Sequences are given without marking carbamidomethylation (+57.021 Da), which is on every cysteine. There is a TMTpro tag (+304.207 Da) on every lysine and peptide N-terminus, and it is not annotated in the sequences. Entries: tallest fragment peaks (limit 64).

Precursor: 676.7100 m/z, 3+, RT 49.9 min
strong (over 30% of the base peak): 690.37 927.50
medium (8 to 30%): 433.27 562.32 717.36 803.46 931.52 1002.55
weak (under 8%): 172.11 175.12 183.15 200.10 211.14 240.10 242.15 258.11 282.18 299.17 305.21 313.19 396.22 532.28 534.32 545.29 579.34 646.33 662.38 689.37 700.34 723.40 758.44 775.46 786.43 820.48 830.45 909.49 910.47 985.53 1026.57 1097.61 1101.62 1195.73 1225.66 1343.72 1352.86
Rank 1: QEQIQAVPIANSQAAR
Match probability: 99%
PTMs: only the fixed ones
Chemical formula: C80[13C]7H147N25[15N]2O28
Precursor error: -0.1 ppm
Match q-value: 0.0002
Order not fixed by the main ion series: S12-A15
Fragment annotation:
175.12: y1+ +R
532.28: y5+
646.33: y6+ +N
717.36: y7+ +A
830.45: y8+ +I
927.50: y9+ +P
1026.57: y10+ +V
1097.61: y11+ +A
1225.66: y12+ +Q
433.27: b1+ +Q
562.32: b2+ +E
690.37: b3+ +Q
803.46: b4+ +I
931.52: b5+ +Q
1002.55: b6+ +A
1101.62: b7+ +V
700.34: y7-NH3+
909.49: y9-H2O+
910.47: y9-NH3+
545.29: b2-NH3+
786.43: b4-NH3+
985.53: b6-NH3+
534.32: a2+
662.38: a3+
775.46: a4+
172.11: internal QA-CO
183.15: internal PI-CO
200.10: internal QA
211.14: internal PI
240.10: internal EQ-H2O
242.15: internal QI
258.11: internal EQ
282.18: internal PIA
299.17: internal QAV
313.19: internal IQA
396.22: internal QAVP
305.21: tag ion

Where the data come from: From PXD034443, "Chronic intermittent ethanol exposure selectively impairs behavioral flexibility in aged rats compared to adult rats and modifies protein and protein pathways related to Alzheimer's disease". The sample material stems from Rattus norvegicus. The sample: material: hippocampus; time: aged (70 weeks old at start); tmt mix: ethanol gavage and water gavage rats; fraction: 20. Digestion enzyme: trypsin. Instrument used: Q Exactive HF.